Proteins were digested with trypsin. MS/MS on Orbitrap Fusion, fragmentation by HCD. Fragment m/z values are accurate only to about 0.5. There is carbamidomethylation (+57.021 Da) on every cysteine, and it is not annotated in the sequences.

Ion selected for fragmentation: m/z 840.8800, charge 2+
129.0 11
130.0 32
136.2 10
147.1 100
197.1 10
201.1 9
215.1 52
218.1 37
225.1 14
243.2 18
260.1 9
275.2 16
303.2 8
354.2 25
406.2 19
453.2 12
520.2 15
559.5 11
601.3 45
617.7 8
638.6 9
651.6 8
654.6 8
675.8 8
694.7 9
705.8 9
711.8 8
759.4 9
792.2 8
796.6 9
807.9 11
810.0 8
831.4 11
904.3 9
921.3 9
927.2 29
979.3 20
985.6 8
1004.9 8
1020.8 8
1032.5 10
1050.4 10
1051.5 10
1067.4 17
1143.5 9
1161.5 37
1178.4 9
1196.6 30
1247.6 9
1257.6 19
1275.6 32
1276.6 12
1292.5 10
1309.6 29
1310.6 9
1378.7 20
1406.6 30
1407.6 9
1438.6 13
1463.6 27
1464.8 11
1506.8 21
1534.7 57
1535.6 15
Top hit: EIELEDRFENMGAQ (confidence 0.99)
Modifications: none
Formula: C70H109N19O27S
Intensity explained: 64%
Bond coverage: 10 of 13
Cleavage: one end was not made by the enzyme
Residues whose order the peaks leave open: E1-I2, D6-F8
Peak labels:
147.1 y1+ +Q
218.1 y2+ +A
275.2 y3+ +G
406.2 y4+ +M
520.2 y5+ +N
1067.4 y9+
1196.6 y10+ +E
1309.6 y11+ +L
1438.6 y12+ +E
243.2 b2+ +EI
1032.5 b8+
1161.5 b9+ +E
1275.6 b10+ +N
1406.6 b11+ +M
1463.6 b12+ +G
1534.7 b13+ +A
129.0 y1-H2O+
201.1 y2-NH3+
1292.5 y11-NH3+
225.1 b2-H2O+
354.2 b3-H2O+
1143.5 b9-H2O+
1257.6 b10-H2O+
215.1 a2+
1247.6 a10+
1378.7 a11+
1276.6 b10+ isotope
1310.6 y11+ isotope
1407.6 b11+ isotope
1464.8 b12+ isotope
1535.6 b13+ isotope